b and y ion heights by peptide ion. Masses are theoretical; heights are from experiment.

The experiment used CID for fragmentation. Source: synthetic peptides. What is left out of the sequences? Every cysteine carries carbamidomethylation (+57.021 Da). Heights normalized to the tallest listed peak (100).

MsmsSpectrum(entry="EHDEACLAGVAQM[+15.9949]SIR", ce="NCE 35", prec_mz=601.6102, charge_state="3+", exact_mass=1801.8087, ms2=[(175.119,15,"y1+"),(261.639,3,"y4++"),(267.109,3,"b2+"),(288.203,12,"y2+"),(325.668,7,"y5++"),(361.187,24,"y6++"),(371.627,3,"b6++"),(375.235,27,"y3+"),(382.136,3,"b3+"),(410.721,17,"y7++"),(428.169,17,"b7++"),(439.232,20,"y8++"),(463.687,27,"b8++"),(474.750,12,"y9++"),(492.198,19,"b9++"),(511.178,3,"b4+"),(522.270,29,"y4+"),(531.292,8,"y10++"),(541.732,100,"b10++"),(577.251,66,"b11++"),(582.215,5,"b5+"),(611.308,2,"y11++"),(641.280,20,"b12++"),(646.826,3,"y12++"),(650.329,53,"y5+"),(711.347,2,"y13++"),(714.798,29,"b13++"),(721.366,73,"y6+"),(742.246,5,"b6+"),(758.314,27,"b14++"),(768.861,10,"y14++"),(814.856,54,"b15++"),(820.435,14,"y7+"),(855.330,8,"b7+"),(877.456,36,"y8+"),(926.367,15,"b8+"),(948.493,7,"y9+"),(983.389,17,"b9+"),(1082.457,7,"b10+")])

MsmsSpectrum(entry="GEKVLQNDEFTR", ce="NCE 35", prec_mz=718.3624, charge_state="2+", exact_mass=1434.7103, ms2=[(276.167,2,"y2+"),(315.166,5,"b3+"),(414.235,32,"b4+"),(423.235,9,"y3+"),(527.319,17,"b5+"),(552.278,26,"y4+"),(625.330,48,"y10++"),(655.377,8,"b6+"),(667.305,11,"y5+"),(689.852,2,"y11++"),(769.420,2,"b7+"),(781.348,39,"y6+"),(884.447,15,"b8+"),(909.406,52,"y7+"),(1013.490,4,"b9+"),(1022.490,100,"y8+"),(1121.559,41,"y9+"),(1160.558,2,"b10+"),(1249.654,1,"y10+"),(1261.606,2,"b11+")])

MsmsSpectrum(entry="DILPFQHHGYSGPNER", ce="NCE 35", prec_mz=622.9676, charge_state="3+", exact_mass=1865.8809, ms2=[(229.118,7,"b2+"),(342.202,3,"b3+"),(577.260,2,"y10++"),(604.796,2,"b10++"),(659.311,2,"y6+"),(714.824,3,"y12++"),(763.350,100,"y13++"),(819.892,20,"y14++"),(846.892,1,"b15++"),(879.396,2,"y8+")])

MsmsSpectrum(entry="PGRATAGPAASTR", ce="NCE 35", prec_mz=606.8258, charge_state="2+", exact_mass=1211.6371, ms2=[(175.119,8,"y1+"),(276.167,8,"y2+"),(311.183,33,"b3+"),(354.693,10,"b8++"),(363.199,10,"y3+"),(365.696,7,"y8++"),(382.220,10,"b4+"),(390.212,23,"b9++"),(416.220,5,"y9++"),(425.730,13,"b10++"),(434.236,10,"y4+"),(483.267,10,"b5+"),(519.770,3,"b12++"),(529.789,28,"y11++"),(554.305,27,"b6+"),(558.299,18,"y12++"),(602.326,15,"y6+"),(611.326,5,"b7+"),(659.347,65,"y7+"),(708.379,2,"b8+"),(730.384,52,"y8+"),(779.416,23,"b9+"),(831.432,57,"y9+"),(850.453,43,"b10+"),(902.469,100,"y10+"),(937.485,13,"b11+"),(1038.533,13,"b12+")])

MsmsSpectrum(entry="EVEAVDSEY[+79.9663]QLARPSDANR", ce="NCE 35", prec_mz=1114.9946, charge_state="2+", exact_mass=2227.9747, ms2=[(360.199,25,"y3+"),(500.270,4,"y9++"),(562.258,1,"y5+"),(564.299,1,"y10++"),(643.293,4,"b6+"),(659.311,58,"y6+"),(685.814,9,"y11++"),(730.325,3,"b7+"),(785.843,5,"b13++"),(793.852,100,"y13++"),(815.412,17,"y7+"),(834.369,3,"b14++"),(851.365,18,"y14++"),(859.368,3,"b8+"),(877.885,5,"b15++"),(886.449,18,"y8+"),(900.899,7,"y15++"),(935.399,2,"b16++"),(936.418,43,"y16++"),(999.533,17,"y9+"),(1000.939,14,"y17++"),(1050.473,43,"y18++"),(1102.398,8,"b9+"),(1127.592,2,"y10+"),(1230.456,1,"b10+"),(1343.540,4,"b11+"),(1370.621,20,"y11+"),(1414.577,4,"b12+"),(1499.664,2,"y12+"),(1570.678,24,"b13+"),(1586.696,17,"y13+"),(1667.731,3,"b14+"),(1701.723,7,"y14+"),(1754.763,2,"b15+"),(1800.791,1,"y15+"),(1869.790,10,"b16+")])

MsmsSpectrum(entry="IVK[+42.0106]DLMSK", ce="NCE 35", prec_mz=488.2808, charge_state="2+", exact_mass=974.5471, ms2=[(147.113,3,"y1+"),(213.160,17,"b2+"),(234.145,5,"y2+"),(239.638,1,"y4++"),(365.185,7,"y3+"),(371.712,10,"b6++"),(382.205,8,"y6++"),(383.265,14,"b3+"),(415.228,1,"b7++"),(431.739,27,"y7++"),(478.269,27,"y4+"),(498.292,3,"b4+"),(593.296,23,"y5+"),(611.376,3,"b5+"),(742.417,6,"b6+"),(763.402,100,"y6+"),(829.449,5,"b7+"),(862.470,7,"y7+")])

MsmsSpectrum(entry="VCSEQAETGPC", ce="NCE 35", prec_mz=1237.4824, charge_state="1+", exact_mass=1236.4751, ms2=[(434.170,2,"y4+"),(563.213,7,"y5+"),(604.240,2,"b5+"),(634.250,13,"y6+"),(675.277,17,"b6+"),(762.309,18,"y7+"),(804.319,46,"b7+"),(891.351,2,"y8+"),(905.367,58,"b8+"),(962.388,100,"b9+"),(978.383,12,"y9+"),(1059.441,17,"b10+"),(1138.414,2,"y10+")])

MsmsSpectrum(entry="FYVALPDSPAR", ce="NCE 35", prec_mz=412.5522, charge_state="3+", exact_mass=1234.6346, ms2=[(311.139,100,"b2+"),(321.664,26,"y6++"),(343.209,4,"y3+"),(463.259,26,"y9++"),(481.245,30,"b4+"),(545.268,7,"y5+"),(594.329,89,"b5+"),(642.321,4,"y6+")])

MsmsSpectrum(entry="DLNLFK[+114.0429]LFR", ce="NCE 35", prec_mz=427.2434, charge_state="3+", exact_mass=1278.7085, ms2=[(175.119,7,"y1+"),(218.139,2,"y3++"),(229.118,11,"b2+"),(322.187,40,"y2+"),(339.208,100,"y4++"),(343.161,6,"b3+"),(412.742,58,"y5++"),(435.271,60,"y3+"),(456.245,14,"b4+"),(469.285,16,"y6++"),(479.771,6,"b7++"),(526.306,97,"y7++"),(553.306,2,"b8++"),(582.848,11,"y8++"),(603.314,18,"b5+"),(677.409,7,"y4+"),(824.478,6,"y5+")])

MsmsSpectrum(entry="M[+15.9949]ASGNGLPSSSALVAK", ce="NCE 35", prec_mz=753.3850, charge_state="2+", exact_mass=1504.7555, ms2=[(219.080,1,"b2+"),(317.218,2,"y3+"),(430.302,3,"y4+"),(477.176,3,"b5+"),(501.340,2,"y5+"),(534.198,3,"b6+"),(588.372,2,"y6+"),(644.349,3,"y14++"),(647.282,16,"b7+"),(675.404,2,"y7+"),(744.334,50,"b8+"),(762.436,1,"y8+"),(859.488,100,"y9+"),(972.572,5,"y10+"),(1029.594,11,"y11+"),(1143.637,4,"y12+"),(1189.552,1,"b13+"),(1200.658,5,"y13+"),(1287.690,5,"y14+"),(1288.620,8,"b14+"),(1359.657,2,"b15+")])

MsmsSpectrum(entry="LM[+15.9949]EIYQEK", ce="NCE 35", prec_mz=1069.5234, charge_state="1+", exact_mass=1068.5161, ms2=[(390.169,18,"b3+"),(404.214,20,"y3+"),(503.253,21,"b4+"),(567.277,100,"y4+"),(666.317,13,"b5+"),(680.361,58,"y5+"),(794.375,25,"b6+"),(809.404,39,"y6+"),(923.418,48,"b7+"),(956.439,4,"y7+")])